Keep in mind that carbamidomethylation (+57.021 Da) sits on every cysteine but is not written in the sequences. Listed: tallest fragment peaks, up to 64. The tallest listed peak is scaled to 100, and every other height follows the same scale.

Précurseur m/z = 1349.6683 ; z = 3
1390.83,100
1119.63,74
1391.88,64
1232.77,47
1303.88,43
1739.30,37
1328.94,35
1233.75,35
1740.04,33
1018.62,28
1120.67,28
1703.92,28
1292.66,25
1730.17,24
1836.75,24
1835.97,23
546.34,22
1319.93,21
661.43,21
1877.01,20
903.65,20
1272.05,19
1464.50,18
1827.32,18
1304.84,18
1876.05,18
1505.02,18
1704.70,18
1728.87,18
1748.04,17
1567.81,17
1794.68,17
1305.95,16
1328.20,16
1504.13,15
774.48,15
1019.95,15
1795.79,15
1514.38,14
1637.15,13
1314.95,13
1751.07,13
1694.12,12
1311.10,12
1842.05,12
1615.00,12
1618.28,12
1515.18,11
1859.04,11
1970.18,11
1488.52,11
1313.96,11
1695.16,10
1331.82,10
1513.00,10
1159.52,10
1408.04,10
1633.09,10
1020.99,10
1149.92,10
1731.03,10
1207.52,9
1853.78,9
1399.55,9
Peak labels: [(546.34, "y5"), (661.43, "y6"), (774.48, "y7"), (903.65, "y8"), (1018.62, "y9"), (1119.63, "y10"), (1232.77, "y11"), (1303.88, "y12"), (1390.83, "y13"), (1748.04, "y16"), (1877.01, "y17"), (1567.81, "y29++"), (1618.28, "y30++"), (1703.92, "y32++"), (1739.30, "y33++"), (1513.00, "b15"), (1728.87, "b17"), (1842.05, "b18"), (1970.18, "b19"), (1328.94, "b25++"), (1408.04, "b27++"), (1464.50, "b28++"), (1637.15, "b31++"), (1751.07, "b33++"), (1835.97, "b35++"), (1615.00, "y15-H2O"), (1859.04, "y17-H2O"), (1794.68, "y34-H2O++"), (1319.93, "b25-H2O++"), (1120.67, "y10 isotope"), (1233.75, "y11 isotope"), (1304.84, "y12 isotope"), (1391.88, "y13 isotope")]
Possible peptides:
* ELVVQAGNTGTQDKATDLQSIQ[+0.9840]DEISALTDEIDGISNR via the M+1 peak (0.90)
Modifications: deamidation on Q22; Chemical formula: C167H277N47O69; Calculated mass: 4044.9611 Da; Matched intensity: 66%; Backbone bonds with an ion: 20 of 37; From protein: Flagellin (hag, P02968); Residues: 92-129; Taxon: Bacillus subtilis; Residues whose order the peaks leave open: E1-Q5, G7-N8, G10-A15, T16-D17, S20-I21, D23-I25, G34-I35, S36-R38

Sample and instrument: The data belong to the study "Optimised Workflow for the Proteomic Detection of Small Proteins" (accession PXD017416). The sample was sourced from Bacillus subtilis subsp. subtilis str. 168. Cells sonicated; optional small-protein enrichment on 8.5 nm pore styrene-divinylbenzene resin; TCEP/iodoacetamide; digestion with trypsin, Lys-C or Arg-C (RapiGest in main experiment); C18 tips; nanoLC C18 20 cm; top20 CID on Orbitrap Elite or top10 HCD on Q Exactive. Conditions of this sample: strain: 168 trp+; material: cells (intracellular proteins); extract: Arg-C digest; method: LTQ Orbitrap Elite, CID. Digested with trypsin. Peptide fragmentation: CID. Fragment m/z values are accurate only to about 0.5.